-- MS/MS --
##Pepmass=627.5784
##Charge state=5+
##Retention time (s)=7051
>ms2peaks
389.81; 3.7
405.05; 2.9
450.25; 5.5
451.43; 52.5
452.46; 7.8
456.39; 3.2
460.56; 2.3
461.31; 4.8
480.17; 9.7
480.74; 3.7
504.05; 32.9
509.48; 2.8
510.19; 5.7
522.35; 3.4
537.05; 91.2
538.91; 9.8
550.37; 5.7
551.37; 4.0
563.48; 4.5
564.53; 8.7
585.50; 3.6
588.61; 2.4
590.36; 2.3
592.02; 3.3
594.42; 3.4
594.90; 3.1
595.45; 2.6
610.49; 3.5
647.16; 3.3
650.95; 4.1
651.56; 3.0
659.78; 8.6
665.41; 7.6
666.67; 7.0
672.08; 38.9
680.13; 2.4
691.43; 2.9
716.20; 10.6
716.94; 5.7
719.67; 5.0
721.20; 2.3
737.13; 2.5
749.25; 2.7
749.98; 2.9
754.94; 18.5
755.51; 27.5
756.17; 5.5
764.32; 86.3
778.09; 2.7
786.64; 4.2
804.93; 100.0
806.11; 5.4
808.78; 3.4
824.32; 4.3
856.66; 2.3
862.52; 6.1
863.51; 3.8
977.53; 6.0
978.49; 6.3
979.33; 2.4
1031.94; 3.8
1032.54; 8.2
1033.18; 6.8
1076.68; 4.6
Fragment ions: 451.43 -> y1+; 550.37 -> y2+; 665.41 -> y3+; 764.32 -> y12++; 461.31 -> b2+; 754.94 -> b13++; 804.93 -> b14++; 1032.54 -> b19++; 452.46 -> y1+ 13C
Proposed sequence: (+304.21)-GVAGALRPLLQGAVPAASEPPVLDVK(+304.21)
Probability correct: 90%
Runners-up: n/a
Monoisotopic mass: 3132.8520 Da
Mass error: +1.2 ppm
Intensity explained: 41%
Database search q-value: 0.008
Species: Mus musculus
Neutral mass: 3132.856 Da

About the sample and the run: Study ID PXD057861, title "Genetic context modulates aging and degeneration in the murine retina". Species: Mus musculus. Sample details: material: retina; mixed conditions: nine mouse strains at 4, 12 and 18 months, both sexes, plus pooled carrier channel. The proteins underwent trypsin digestion. Instrument: Orbitrap Eclipse (fragmentation by CID). Low-resolution MS/MS; allow 0.5 m/z on fragment masses.